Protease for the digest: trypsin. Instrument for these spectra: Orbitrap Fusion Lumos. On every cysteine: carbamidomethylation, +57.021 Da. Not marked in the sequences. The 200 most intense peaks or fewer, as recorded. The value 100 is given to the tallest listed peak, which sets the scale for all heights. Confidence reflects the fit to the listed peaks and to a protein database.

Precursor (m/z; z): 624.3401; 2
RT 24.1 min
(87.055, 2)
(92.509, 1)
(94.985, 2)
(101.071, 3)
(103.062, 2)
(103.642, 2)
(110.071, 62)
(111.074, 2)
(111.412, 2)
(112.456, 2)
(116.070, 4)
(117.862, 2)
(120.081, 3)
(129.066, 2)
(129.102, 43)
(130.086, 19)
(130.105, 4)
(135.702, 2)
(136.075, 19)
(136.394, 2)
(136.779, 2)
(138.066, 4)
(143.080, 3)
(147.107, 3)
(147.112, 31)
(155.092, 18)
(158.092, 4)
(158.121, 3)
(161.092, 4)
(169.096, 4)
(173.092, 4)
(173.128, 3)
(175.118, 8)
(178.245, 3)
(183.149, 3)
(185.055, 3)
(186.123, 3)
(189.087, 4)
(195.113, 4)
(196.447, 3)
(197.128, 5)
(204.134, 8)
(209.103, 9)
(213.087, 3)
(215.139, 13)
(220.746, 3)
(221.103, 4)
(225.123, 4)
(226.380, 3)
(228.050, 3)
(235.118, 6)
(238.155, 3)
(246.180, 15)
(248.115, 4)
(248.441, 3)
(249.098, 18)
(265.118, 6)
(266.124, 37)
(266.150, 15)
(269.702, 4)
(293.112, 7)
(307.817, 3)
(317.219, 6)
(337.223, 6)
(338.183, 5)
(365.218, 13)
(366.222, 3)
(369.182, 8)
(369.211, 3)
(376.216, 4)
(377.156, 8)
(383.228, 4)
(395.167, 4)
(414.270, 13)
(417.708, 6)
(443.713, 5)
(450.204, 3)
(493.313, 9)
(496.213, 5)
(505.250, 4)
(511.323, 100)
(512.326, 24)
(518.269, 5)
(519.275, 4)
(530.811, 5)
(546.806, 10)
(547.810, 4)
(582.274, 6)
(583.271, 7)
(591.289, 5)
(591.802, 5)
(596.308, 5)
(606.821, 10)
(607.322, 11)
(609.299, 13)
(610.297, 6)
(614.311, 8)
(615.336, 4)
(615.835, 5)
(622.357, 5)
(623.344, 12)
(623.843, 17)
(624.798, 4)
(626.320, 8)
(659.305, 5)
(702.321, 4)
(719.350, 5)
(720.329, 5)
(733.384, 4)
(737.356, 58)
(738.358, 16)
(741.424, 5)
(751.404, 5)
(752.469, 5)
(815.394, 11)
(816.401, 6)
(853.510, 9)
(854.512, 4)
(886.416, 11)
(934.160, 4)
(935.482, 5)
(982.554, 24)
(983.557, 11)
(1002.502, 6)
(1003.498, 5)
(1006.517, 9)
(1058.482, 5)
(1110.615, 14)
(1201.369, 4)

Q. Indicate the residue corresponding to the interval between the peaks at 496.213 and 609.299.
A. The match is leucine or isoleucine (L/I): gap 113.086, residue mass 113.084.

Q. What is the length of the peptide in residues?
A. It has 11 residues.

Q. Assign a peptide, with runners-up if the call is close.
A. HQETLQPPAVK
Confidence: 0.99

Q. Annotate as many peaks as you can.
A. Imm-Q 101.071 | Imm-H 110.071 | Imm-H isotope 111.074 | y1-H2O 129.102 | y1-NH3 130.086 | y1-H2O isotope 130.105 | y1 147.112 | internal PA 169.096 | internal PP 195.113 | internal TL-H2O 197.128 | internal TL 215.139 | y2 246.180 | b2-H2O 248.115 | b2-NH3 249.098 | b2 266.124 | internal PPA 266.150 | y3 317.219 | internal PPAV 365.218 | internal PPAV isotope 366.222 | b6++ 369.182 | b3-H2O 377.156 | b3 395.167 | y4 414.270 | b7++ 417.708 | b4 496.213 | y5 511.323 | y5 isotope 512.326 | y10-H2O++ 546.806 | b5-H2O 591.289 | b5 609.299 | b5 isotope 610.297 | precursor-H2O++ 615.336 | precursor-H2O++ isotope 615.835 | y6-NH3 622.357 | b6-H2O 719.350 | b6-NH3 720.329 | b6 737.356 | b6 isotope 738.358 | y7 752.469 | y8 853.510 | y8 isotope 854.512 | y9 982.554 | y9 isotope 983.557 | b9 1002.502 | b9 isotope 1003.498 | y10 1110.615

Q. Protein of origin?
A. Methionyl-tRNA formyltransferase (fmt, A0A2M8M6T4), residues 45 to 55.

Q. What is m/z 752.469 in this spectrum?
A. Ion: y7. m/z: 752.469. Corresponds to the last 7 residues (LQPPAVK), charge 1+.

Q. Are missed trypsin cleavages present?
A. None present.